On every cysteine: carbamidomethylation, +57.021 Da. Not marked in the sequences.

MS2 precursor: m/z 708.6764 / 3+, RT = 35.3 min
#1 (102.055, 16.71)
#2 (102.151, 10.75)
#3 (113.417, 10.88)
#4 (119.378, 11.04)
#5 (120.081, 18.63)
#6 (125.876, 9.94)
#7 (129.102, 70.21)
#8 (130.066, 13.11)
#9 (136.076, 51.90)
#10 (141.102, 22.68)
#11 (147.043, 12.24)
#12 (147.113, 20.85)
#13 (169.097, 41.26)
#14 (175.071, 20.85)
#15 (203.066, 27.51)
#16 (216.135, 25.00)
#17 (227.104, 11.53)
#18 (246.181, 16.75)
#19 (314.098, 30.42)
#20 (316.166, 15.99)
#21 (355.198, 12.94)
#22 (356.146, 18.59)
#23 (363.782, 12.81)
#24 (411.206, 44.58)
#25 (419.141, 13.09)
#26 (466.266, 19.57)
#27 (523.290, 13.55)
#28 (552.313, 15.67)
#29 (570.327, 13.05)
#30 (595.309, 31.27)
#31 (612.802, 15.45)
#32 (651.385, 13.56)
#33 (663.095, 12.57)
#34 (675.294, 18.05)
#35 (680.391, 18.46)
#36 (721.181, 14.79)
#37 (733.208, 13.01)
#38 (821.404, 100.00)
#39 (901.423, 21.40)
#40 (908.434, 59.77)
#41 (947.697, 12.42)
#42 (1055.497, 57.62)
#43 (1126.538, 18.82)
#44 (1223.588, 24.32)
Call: N[+0.9840]SESKPKEPAFSPEEGYVK
Conf.: 98%
Other candidates: none
Molecular formula: C94H142N22O34
Precursor mass error: +0.7 ppm
Bond coverage: 11 of 18
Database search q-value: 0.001
Source protein: Echinoderm microtubule-associated protein-like 1 (Eml1, Q05BC3)
Measured neutral mass: 2123.007 Da
Peak identities:
m/z 821.404: y_7
m/z 129.102: y_1-H2O
m/z 908.434: y_8
m/z 1055.497: y_9
m/z 136.076: imm Y
m/z 411.206: y_7^2
m/z 169.097: int(PA)
m/z 595.309: y_5
m/z 314.098: b_3-H2O
m/z 203.066: b_2
m/z 216.135: int(SK)
m/z 1223.588: y_11
m/z 141.102: int(PA-CO)
m/z 901.423: b_8
m/z 147.113: y_1
m/z 175.071: a_2
m/z 466.266: y_4
m/z 1126.538: y_10
m/z 120.081: imm F
m/z 356.146: int(PEE)
m/z 675.294: int(PEEGYV)
m/z 246.181: y_2
m/z 102.055: imm E
m/z 316.166: int(PAF)
m/z 523.290: int(PKEPA)
m/z 419.141: b_4
m/z 355.198: int(PKE)
m/z 227.104: int(EP)

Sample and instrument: The sample was taken from Mus musculus. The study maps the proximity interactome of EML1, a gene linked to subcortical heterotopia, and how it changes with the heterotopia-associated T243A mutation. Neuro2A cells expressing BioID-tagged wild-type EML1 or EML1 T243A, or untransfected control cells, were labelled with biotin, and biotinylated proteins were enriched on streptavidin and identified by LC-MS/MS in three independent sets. Experimental condition: strain: Neuro2A; material: cells; genotype: BioID-EML1 wild type; treatment: biotin; dose: 0.05 mM; extract: streptavidin pull-down of biotinylated proteins. The protease here was trypsin. Spectra were recorded on Q Exactive using HCD fragmentation.